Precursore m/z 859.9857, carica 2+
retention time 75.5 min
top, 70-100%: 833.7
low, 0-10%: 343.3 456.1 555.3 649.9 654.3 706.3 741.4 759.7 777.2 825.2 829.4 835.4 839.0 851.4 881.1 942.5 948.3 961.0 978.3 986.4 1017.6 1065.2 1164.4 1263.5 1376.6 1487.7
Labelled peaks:
- 1065.2: y10
- 1164.4: y11 +V
- 456.1: b2 +(tmt)-LL
- 555.3: b3 +V
- 654.3: b4 +V
- 741.4: b5 +S
- 942.5: b7 +SN
- 1487.7: b12
Match: (tmt)-LLVVSSNPYLGDGR - 99%
Modifications: a TMT 6/10/11-plex tag on the N-terminus | Chemical formula: C74[13C]4H128N19[15N]O23 | Error: +0.2 ppm | Backbone bonds with an ion: 6 of 13 | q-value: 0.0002 | Neutral mass: 1717.957 Da | Residues the ladder does not order: L1-L2, S6-N7, P8-D12, G13-R14

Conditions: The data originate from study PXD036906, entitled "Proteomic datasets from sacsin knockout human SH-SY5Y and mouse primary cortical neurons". The material is from Mus musculus. Cleavage enzyme: trypsin. Fragmentation | CID. Low-resolution MS/MS; allow 0.5 m/z on fragment masses.